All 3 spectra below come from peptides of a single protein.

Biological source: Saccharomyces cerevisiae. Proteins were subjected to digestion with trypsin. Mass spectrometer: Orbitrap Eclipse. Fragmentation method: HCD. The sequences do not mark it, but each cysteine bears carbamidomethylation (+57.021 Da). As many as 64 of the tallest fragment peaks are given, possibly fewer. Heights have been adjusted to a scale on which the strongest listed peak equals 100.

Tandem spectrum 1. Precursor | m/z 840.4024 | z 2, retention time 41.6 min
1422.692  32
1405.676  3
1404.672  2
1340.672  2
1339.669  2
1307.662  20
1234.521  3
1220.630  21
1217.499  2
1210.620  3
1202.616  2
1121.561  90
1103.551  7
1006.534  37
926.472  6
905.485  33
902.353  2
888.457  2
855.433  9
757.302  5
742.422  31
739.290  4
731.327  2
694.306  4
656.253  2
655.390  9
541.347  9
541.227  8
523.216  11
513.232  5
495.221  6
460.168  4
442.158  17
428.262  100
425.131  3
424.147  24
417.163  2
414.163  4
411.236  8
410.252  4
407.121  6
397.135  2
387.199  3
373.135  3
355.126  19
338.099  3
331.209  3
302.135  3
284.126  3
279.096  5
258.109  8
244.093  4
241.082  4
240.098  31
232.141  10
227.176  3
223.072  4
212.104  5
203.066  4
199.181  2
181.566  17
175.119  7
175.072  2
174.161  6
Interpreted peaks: 175.12 y1+, 232.14 y2+, 331.21 y3+, 428.26 y4+, 541.35 y5+, 655.39 y6+, 742.42 y7+, 905.49 y8+, 1006.53 y9+, 1121.56 y10+, 1220.63 y11+, 1307.66 y12+, 1422.69 y13+, 258.11 b2+, 373.14 b3+, 460.17 b4+, 410.25 y4-H2O+, 411.24 y4-NH3+, 888.46 y8-NH3+, 1103.55 y10-H2O+, 1202.62 y11-H2O+, 1404.67 y13-H2O+, 240.10 b2-H2O+, 241.08 b2-NH3+, 355.13 b3-H2O+, 442.16 b4-H2O+, 541.23 b5-H2O+, 656.25 b6-H2O+, 757.30 b7-H2O+, 1234.52 b11-H2O+, 175.07 int DS-CO, 203.07 int DS, 244.09 int QD, 284.13 int DSV-H2O, 302.14 int DSV, 417.16 int DSVD, 1405.68 y13-H2O+ iso1
Leading candidate: EQDSVDTYSNIPVGR
Certainty: almost certain, 99%

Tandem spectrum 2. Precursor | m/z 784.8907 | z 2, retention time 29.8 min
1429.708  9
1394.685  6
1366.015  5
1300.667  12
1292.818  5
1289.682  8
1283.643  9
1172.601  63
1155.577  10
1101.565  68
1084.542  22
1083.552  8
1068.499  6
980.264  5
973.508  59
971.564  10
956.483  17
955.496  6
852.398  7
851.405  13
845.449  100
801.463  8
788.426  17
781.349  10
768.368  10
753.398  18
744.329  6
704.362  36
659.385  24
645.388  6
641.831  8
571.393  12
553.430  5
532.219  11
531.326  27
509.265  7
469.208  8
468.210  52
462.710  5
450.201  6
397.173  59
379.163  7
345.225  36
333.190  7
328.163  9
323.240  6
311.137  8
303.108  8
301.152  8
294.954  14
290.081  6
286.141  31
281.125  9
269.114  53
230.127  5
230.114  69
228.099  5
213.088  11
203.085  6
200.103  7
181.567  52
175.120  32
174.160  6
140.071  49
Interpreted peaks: 175.12 y1+, 345.23 y2+, 531.33 y4+, 659.39 y5+, 788.43 y6+, 845.45 y7+, 973.51 y8+, 1101.57 y9+, 1172.60 y10+, 1300.67 y11+, 1429.71 y12+, 140.07 b1+, 269.11 b2+, 397.17 b3+, 468.21 b4+, 781.35 b7+, 955.50 y8-H2O+, 956.48 y8-NH3+, 1083.55 y9-H2O+, 1084.54 y9-NH3+, 1155.58 y10-NH3+, 1283.64 y11-NH3+, 641.83 y11-H2O++, 379.16 b3-H2O+, 450.20 b4-H2O+, 200.10 int QA, 328.16 int QAQ
Leading candidate: [+42.0106]-PEQAQQGEQSVK[+42.0106]R
Certainty: almost certain, 99%

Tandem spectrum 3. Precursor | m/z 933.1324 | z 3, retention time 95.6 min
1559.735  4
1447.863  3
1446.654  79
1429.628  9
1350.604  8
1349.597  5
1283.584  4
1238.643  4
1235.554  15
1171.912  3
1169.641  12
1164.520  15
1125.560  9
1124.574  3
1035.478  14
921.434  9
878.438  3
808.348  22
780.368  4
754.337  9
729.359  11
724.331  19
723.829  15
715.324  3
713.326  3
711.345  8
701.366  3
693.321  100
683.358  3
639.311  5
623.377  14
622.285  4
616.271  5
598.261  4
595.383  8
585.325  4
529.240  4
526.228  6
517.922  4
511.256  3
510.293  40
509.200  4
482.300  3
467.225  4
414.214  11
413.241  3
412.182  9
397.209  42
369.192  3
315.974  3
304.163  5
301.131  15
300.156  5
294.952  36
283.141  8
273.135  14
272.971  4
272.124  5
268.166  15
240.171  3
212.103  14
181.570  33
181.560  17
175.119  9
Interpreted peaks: 175.12 y1+, 304.16 y2+, 467.23 y3+, 693.32 y5+, 808.35 y6+, 921.43 y7+, 1035.48 y8+, 1164.52 y9+, 1235.55 y10+, 1349.60 y11+, 1446.65 y12+, 723.83 y12++, 1559.74 y13+, 780.37 y13++, 301.13 b2+, 414.21 b3+, 529.24 b4+, 616.27 b5+, 729.36 b6+, 1125.56 b9+, 1238.64 b10+, 1429.63 y12-NH3+, 598.26 b5-H2O+, 711.35 b6-H2O+, 273.14 a2+, 701.37 a6+, 212.10 int PN, 240.17 int PK[+42.0106]-CO, 268.17 int PK[+42.0106], 283.14 int PNA, 300.16 int K[+42.0106]E, 397.21 int PK[+42.0106]E, 412.18 int PNAE, 413.24 int K[+42.0106]EL, 510.29 int LPK[+42.0106]E, 526.23 int PNAEN, 623.38 int PK[+42.0106]ELI, 639.31 int PNAENI, 724.33 y12++ iso1, 1350.60 y11+ iso1
Leading candidate: NWLDSLPK[+42.0106]ELIPNAENIDPEYER
Certainty: almost certain, 99%

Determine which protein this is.
Activator of stress genes 1 (ASG1, P40467).

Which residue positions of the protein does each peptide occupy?
PEQAQQGEQSVKR (2-14), EQDSVDTYSNIPVGR (220-234), NWLDSLPKELIPNAENIDPEYER (502-524).

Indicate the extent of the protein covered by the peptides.
Coverage by residue: 51 of 964 (5%).